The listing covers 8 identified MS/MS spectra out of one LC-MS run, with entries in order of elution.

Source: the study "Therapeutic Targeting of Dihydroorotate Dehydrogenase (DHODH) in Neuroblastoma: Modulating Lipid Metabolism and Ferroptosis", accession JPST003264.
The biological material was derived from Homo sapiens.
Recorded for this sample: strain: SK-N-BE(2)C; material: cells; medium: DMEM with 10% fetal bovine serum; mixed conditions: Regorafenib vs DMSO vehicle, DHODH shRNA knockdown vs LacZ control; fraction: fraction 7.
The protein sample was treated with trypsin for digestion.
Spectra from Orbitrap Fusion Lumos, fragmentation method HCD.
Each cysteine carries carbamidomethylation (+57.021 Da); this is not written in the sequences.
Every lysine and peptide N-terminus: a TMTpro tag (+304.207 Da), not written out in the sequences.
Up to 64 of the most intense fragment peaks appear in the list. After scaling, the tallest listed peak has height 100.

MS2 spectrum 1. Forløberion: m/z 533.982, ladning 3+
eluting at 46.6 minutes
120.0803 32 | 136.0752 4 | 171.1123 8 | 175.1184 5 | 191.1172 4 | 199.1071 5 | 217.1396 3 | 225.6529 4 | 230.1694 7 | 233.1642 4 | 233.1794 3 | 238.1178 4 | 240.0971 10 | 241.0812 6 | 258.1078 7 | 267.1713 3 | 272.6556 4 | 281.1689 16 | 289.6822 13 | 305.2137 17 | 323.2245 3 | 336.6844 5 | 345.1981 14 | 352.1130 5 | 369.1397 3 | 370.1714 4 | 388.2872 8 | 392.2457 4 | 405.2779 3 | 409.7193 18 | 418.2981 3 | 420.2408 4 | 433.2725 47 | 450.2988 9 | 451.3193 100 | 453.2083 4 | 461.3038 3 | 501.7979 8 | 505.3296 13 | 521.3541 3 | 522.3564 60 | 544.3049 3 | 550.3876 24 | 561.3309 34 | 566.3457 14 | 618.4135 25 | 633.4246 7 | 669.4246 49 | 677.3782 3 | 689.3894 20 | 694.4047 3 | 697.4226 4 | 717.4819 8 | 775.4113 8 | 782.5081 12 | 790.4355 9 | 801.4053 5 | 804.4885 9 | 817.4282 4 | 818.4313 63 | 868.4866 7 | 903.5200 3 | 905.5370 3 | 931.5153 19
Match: QQQELFAK
Chance of being right: 0.99
Chemical formula: C60[13C]14H120N14[15N]4O20
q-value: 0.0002
Species: Homo sapiens
Measured neutral mass: 1598.924 Da
Peak annotations:
- y1 +K, 451.3193
- y2 +A, 522.3564
- y3 +F, 669.4246
- y4 +L, 782.5081
- b1 +Q, 433.2725
- b2 +Q, 561.3309
- b3 +Q, 689.3894
- b4 +E, 818.4313
- b5 +L, 931.5153
- y2-NH3, 505.3296
- b2-NH3, 544.3049
- b4-NH3, 801.4053
- a1, 405.2779
- a4, 790.4355
- a5, 903.5200
- QE-H2O internal, 240.0971
- QE internal, 258.1078
- immonium F, 120.0803
- whole tag, 305.2137

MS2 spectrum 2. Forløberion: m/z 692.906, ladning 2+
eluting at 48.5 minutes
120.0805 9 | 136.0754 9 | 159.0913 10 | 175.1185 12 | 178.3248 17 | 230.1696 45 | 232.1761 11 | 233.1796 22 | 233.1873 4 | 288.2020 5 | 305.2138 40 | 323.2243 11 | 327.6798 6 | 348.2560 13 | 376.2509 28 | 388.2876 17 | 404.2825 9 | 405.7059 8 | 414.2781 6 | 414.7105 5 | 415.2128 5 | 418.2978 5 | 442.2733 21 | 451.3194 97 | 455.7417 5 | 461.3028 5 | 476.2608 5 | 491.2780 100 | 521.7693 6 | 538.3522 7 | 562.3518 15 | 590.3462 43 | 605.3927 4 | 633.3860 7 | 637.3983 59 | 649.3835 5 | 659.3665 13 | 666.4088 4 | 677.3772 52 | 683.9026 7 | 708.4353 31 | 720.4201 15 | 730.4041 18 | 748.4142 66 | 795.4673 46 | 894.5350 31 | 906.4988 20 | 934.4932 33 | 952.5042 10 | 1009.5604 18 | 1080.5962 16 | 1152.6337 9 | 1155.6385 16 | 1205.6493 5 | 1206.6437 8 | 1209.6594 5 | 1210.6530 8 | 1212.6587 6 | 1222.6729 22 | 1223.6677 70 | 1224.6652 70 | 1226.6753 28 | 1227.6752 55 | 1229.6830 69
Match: ADVSAWK
Chance of being right: 0.99
Chemical formula: C51[13C]14H103N11[15N]4O17
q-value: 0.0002
Species: Homo sapiens
Measured neutral mass: 1383.797 Da
Peak annotations:
- y1 +K, 451.3194
- y2 +W, 637.3983
- y3 +A, 708.4353
- y4 +S, 795.4673
- y5 +V, 894.5350
- y6 +D, 1009.5604
- b1 +A, 376.2509
- b2 +D, 491.2780
- b3 +V, 590.3462
- b4 +S, 677.3772
- b5 +A, 748.4142
- b6 +W, 934.4932
- b4-H2O, 659.3665
- b5-H2O, 730.4041
- a1, 348.2560
- a3, 562.3518
- a4, 649.3835
- a5, 720.4201
- a6, 906.4988
- prec-H2O(2+), 683.9026
- immonium W, 159.0913
- whole tag, 305.2138

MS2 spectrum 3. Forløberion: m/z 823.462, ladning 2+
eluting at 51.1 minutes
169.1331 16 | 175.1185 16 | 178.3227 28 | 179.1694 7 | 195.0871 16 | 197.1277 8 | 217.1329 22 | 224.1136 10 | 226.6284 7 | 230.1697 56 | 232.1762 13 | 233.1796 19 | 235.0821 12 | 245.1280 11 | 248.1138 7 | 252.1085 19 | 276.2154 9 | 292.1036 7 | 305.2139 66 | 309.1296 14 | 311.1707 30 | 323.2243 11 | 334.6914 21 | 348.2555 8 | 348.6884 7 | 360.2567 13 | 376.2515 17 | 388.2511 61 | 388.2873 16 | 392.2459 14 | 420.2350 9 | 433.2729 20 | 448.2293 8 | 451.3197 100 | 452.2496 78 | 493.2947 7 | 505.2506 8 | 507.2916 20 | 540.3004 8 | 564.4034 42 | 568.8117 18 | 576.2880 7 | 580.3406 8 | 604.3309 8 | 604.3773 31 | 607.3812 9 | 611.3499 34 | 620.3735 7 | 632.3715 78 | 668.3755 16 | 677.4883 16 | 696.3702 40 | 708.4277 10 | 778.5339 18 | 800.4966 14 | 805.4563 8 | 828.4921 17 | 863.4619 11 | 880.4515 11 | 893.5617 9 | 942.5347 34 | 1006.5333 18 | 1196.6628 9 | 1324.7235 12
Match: AMIENFNAK
Chance of being right: 0.90
Chemical formula: C61[13C]14H122N14[15N]4O20S
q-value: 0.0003
Measured neutral mass: 1644.909 Da
Peak annotations:
- y1 +K, 451.3197
- b1 +A, 376.2515
- b2 +M, 507.2916
- b3 +I, 620.3735
- b5 +EN, 863.4619
- a1, 348.2555
- whole tag, 305.2139
Likely also present: M(ox)PFPVNHGASSEDTLLK, 3+, precursor 823.11. Ions: y2 564.4034, y3 677.4883, b3 696.3702, y4 778.5339, y5 893.5617, b6 1006.5333, y8 1196.6628, y10 1324.7235

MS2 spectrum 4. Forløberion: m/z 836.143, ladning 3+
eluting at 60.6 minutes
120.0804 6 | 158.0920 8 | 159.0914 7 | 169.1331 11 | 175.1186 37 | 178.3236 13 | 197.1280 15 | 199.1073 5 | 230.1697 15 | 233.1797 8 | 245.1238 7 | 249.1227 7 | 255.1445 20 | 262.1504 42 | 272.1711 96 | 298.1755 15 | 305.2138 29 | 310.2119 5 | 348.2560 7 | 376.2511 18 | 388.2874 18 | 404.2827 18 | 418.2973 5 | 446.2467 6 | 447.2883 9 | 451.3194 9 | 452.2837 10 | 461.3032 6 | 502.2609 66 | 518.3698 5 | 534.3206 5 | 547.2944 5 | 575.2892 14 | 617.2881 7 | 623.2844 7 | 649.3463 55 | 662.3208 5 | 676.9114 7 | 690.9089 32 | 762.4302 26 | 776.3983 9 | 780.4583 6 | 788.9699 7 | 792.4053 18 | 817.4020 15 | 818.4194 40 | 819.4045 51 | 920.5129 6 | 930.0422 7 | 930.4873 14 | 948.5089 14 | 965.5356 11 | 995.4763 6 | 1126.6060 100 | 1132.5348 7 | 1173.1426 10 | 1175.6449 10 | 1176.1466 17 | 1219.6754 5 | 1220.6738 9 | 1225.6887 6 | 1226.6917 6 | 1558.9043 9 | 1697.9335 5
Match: AASDIWKPVLSIDTEPR
Chance of being right: 0.99
Chemical formula: C101[13C]14H186N24[15N]4O33
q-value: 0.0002
Species: Homo sapiens
Measured neutral mass: 2505.407 Da
Peak annotations:
- y1 +R, 175.1186
- y2 +P, 272.1711
- y4 +TE, 502.2609
- y5 +D, 617.2881
- y7 +SI, 817.4020
- y8 +L, 930.4873
- y10 +PV, 1126.6060
- y11 +K, 1558.9043
- b1 +A, 376.2511
- b2 +A, 447.2883
- b3 +S, 534.3206
- b4 +D, 649.3463
- b5 +I, 762.4302
- b6 +W, 948.5089
- b7(2+) +K, 690.9089
- b9(2+) +PV, 788.9699
- y1-NH3, 158.0920
- y2-NH3, 255.1445
- b9-NH3(2+), 780.4583
- a1, 348.2560
- a6, 920.5129
- PV-CO internal, 169.1331
- PV internal, 197.1280
- PVL internal, 310.2119
- immonium W, 159.0914
- whole tag, 305.2138

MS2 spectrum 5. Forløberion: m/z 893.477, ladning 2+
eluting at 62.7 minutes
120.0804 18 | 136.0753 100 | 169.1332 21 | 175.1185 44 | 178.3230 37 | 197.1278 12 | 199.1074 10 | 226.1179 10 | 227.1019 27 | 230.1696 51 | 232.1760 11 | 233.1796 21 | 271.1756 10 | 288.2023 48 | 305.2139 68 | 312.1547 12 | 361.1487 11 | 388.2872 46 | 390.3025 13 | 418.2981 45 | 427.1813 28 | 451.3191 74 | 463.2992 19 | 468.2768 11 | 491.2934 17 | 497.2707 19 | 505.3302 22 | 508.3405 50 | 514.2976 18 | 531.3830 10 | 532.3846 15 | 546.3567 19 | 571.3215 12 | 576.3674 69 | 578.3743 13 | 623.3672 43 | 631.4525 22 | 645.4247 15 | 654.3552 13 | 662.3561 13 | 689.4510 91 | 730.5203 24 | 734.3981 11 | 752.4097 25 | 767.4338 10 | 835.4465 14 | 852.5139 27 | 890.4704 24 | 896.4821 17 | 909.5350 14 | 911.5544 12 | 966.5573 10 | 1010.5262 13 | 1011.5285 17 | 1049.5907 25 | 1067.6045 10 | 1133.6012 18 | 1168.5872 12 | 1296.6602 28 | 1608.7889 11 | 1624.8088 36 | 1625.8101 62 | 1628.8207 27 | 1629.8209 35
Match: WYLENVYPELR
Chance of being right: 0.99
Chemical formula: C79[13C]7H125N17[15N]2O22
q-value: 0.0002
Species: Homo sapiens
Measured neutral mass: 1784.939 Da
Peak annotations:
- y1 +R, 175.1185
- y2 +L, 288.2023
- y4 +PE, 514.2976
- y7 +NVY, 890.4704
- b1 +W, 491.2934
- b2 +Y, 654.3552
- b3 +L, 767.4338
- b4 +E, 896.4821
- b5 +N, 1010.5262
- y2-NH3, 271.1756
- y4-NH3, 497.2707
- a1, 463.2992
- immonium Y, 136.0753
- whole tag, 305.2139

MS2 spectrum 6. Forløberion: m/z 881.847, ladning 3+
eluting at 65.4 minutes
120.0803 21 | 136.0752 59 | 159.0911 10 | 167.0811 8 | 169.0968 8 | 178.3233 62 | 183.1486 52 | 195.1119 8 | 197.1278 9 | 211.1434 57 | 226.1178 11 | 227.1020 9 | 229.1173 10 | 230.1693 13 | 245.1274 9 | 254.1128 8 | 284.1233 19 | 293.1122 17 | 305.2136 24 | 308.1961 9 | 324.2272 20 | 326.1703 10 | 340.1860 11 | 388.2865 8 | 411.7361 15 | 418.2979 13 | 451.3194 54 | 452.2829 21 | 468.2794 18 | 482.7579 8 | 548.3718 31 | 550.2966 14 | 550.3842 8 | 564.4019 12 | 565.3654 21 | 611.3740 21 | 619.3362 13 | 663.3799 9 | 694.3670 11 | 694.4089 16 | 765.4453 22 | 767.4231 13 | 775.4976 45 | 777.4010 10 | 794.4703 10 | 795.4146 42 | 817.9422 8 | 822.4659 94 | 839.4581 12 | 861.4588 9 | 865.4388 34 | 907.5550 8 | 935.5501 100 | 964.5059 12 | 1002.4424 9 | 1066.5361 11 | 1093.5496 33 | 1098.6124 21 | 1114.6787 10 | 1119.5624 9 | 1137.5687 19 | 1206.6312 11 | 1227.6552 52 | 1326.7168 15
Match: MNLSDVELIPLPLEPQVK
Chance of being right: 0.99
Chemical formula: C108[13C]14H205N23[15N]4O34S
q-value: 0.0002
Species: Homo sapiens
Measured neutral mass: 2642.519 Da
Peak annotations:
- y1 +K, 451.3194
- y2 +V, 550.3842
- y4 +PQ, 775.4976
- y7 +PLE, 1114.6787
- b2 +MN, 550.2966
- b3 +L, 663.3799
- b5 +SD, 865.4388
- b6 +V, 964.5059
- b7 +E, 1093.5496
- b8 +L, 1206.6312
- whole tag, 305.2136

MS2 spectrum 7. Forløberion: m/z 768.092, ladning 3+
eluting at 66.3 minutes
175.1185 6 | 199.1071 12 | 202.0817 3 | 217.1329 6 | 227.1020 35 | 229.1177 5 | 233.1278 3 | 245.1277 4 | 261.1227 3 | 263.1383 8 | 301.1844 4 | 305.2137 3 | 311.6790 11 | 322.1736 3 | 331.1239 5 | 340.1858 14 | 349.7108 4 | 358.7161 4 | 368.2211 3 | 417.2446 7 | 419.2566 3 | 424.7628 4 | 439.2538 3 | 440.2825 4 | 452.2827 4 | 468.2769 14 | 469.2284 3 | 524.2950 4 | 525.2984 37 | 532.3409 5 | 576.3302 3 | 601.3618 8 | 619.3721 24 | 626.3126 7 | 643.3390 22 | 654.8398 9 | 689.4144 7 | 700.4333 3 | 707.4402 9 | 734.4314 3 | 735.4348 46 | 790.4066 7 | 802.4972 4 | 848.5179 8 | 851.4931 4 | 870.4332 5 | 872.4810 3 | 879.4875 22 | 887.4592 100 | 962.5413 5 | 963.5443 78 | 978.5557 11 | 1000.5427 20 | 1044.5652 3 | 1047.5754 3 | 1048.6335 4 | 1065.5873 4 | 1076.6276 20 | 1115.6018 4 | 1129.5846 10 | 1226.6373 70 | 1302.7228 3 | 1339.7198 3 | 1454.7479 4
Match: YGPLLDLPELPFPELER
Chance of being right: 0.99
Chemical formula: C103[13C]7H169N21[15N]2O30
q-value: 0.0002
Species: Homo sapiens
Measured neutral mass: 2301.254 Da
Peak annotations:
- y1 +R, 175.1185
- y3 +LE, 417.2446
- y5 +PE, 643.3390
- y5(2+), 322.1736
- y6 +F, 790.4066
- y7 +P, 887.4592
- y8 +L, 1000.5427
- y9 +E, 1129.5846
- y10 +P, 1226.6373
- y11 +L, 1339.7198
- y12 +D, 1454.7479
- b1 +Y, 468.2769
- b2 +G, 525.2984
- b4 +PL, 735.4348
- b5 +L, 848.5179
- b6 +D, 963.5443
- b7 +L, 1076.6276
- b9 +PE, 1302.7228
- y5-NH3, 626.3126
- y7-NH3, 870.4332
- a1, 440.2825
- a4, 707.4402
- a7, 1048.6335
- PE-CO internal, 199.1071
- PF-CO internal, 217.1329
- PE internal, 227.1020
- LD internal, 229.1177
- PF internal, 245.1277
- LPE internal, 340.1858
- PLLD internal, 439.2538
- PELE internal, 469.2284
- whole tag, 305.2137

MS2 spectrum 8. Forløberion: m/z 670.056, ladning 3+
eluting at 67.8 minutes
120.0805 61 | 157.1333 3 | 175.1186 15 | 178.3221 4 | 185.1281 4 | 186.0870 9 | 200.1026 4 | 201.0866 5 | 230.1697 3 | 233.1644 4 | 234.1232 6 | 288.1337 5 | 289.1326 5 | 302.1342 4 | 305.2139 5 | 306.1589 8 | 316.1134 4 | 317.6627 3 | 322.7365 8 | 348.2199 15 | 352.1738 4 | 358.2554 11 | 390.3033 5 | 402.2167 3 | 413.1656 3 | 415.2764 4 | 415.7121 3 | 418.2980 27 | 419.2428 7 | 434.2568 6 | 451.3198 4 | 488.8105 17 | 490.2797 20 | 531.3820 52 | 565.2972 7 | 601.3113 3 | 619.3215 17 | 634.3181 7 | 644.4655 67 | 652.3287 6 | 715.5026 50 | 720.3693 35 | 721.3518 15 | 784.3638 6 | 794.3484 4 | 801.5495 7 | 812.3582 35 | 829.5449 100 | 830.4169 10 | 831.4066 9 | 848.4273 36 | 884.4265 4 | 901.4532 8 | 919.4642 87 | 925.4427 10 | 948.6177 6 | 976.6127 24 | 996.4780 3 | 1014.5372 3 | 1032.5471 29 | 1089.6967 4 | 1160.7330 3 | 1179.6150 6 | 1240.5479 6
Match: ILLANFLAQTEALMR
Chance of being right: 0.99
Chemical formula: C85[13C]7H155N21[15N]2O24S
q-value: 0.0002
Species: Homo sapiens
Measured neutral mass: 2007.146 Da
Peak annotations:
- y1 +R, 175.1186
- y2 +M, 306.1589
- y3 +L, 419.2428
- y4 +A, 490.2797
- y5 +E, 619.3215
- y6 +T, 720.3693
- y7 +Q, 848.4273
- y8 +A, 919.4642
- y9 +L, 1032.5471
- y10 +F, 1179.6150
- b1 +I, 418.2980
- b2 +L, 531.3820
- b3 +L, 644.4655
- b4 +A, 715.5026
- b5 +N, 829.5449
- b6 +F, 976.6127
- b7 +L, 1089.6967
- b8 +A, 1160.7330
- y2-NH3, 289.1326
- y3-NH3, 402.2167
- y5-H2O, 601.3113
- y6-NH3(2+), 352.1738
- y7-H2O, 830.4169
- y7-NH3, 831.4066
- y7-H2O(2+), 415.7121
- y8-H2O, 901.4532
- y9-H2O, 1014.5372
- a1, 390.3033
- a5, 801.5495
- a6, 948.6177
- LA-CO internal, 157.1333
- LA internal, 185.1281
- AN internal, 186.0870
- AQ internal, 200.1026
- EA internal, 201.0866
- TEA internal, 302.1342
- immonium F, 120.0805
- whole tag, 305.2139